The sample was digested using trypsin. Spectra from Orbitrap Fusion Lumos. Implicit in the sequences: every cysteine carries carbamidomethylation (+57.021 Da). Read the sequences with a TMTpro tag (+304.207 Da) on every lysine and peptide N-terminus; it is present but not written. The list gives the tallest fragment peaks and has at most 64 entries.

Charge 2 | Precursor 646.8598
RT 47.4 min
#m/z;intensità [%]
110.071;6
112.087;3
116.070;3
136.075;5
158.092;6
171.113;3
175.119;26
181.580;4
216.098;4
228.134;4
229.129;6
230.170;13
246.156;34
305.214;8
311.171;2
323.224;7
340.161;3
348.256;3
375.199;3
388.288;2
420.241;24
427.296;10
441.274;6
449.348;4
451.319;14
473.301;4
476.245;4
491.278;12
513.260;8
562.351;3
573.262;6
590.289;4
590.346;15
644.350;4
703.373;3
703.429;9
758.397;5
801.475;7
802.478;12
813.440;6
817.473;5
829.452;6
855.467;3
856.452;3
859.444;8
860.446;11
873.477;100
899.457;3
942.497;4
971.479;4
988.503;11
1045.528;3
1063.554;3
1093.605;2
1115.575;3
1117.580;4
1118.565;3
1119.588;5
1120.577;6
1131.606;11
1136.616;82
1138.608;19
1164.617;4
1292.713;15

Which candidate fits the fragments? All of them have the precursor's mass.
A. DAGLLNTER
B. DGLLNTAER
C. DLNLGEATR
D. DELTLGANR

DGLLNTAER (B). b and y ions matched: 4 for A, 10 for B, 5 for C and 3 for D.

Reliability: 90%
Other possibilities: DGLLNTEAR - 5%
Fragment ions, assuming the first: 112.087 (imm(R-NH3)); 158.092 (y1-NH3); 175.119 (y1); 305.214 (whole tag); 375.199 (y3); 420.241 (b1); 476.245 (y4); 562.351 (a3); 573.262 (y5-NH3); 590.289 (y5); 590.346 (b3); 703.373 (y6); 703.429 (b4); 817.473 (b5); 855.467 (y8-H2O); 856.452 (y8-NH3); 873.477 (y8); 1292.713 (parent)